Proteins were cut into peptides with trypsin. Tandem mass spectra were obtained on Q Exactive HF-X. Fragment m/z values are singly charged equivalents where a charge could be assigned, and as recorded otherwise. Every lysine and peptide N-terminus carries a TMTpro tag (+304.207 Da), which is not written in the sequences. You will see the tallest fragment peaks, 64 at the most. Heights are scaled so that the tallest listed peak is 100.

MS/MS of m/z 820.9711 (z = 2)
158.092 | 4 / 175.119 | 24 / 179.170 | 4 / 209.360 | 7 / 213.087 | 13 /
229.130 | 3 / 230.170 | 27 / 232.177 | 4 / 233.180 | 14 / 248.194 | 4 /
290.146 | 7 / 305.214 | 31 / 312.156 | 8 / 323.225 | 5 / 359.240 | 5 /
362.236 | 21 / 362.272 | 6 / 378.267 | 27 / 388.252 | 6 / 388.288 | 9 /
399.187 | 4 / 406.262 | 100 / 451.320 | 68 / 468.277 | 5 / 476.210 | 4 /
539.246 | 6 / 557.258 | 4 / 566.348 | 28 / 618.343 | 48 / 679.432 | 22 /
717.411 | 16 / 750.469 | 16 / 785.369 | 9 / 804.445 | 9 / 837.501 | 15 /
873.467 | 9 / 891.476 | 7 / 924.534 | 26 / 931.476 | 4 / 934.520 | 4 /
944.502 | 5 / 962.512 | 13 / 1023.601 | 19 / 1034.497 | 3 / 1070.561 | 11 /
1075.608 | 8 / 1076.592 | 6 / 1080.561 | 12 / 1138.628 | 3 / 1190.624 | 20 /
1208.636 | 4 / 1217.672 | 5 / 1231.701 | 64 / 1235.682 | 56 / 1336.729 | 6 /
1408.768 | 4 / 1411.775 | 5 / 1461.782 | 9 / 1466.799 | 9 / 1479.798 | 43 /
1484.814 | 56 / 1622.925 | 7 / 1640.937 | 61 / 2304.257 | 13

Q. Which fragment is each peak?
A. 451.320 y1 +K | 566.348 y2 +D | 679.432 y3 +L | 750.469 y4 +A | 837.501 y5 +S | 924.534 y6 +S | 1023.601 y7 +V | 1138.628 y8 +D | 1235.682 y9 +P | 406.262 b1 +T | 618.343 b3 +PD | 717.411 b4 +V | 804.445 b5 +S | 891.476 b6 +S | 962.512 b7 +A | 1190.624 b9 +LD | 1217.672 y9-H2O | 873.467 b6-H2O | 944.502 b7-H2O | 378.267 a1 | 934.520 a7 | 1640.937 p | 213.087 int(PD) | 312.156 int(PDV) | 399.187 int(PDVS) | 557.258 int(PDVSSA) | 305.214 tag ion

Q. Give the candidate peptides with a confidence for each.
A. TPDVSSALDK (almost certain)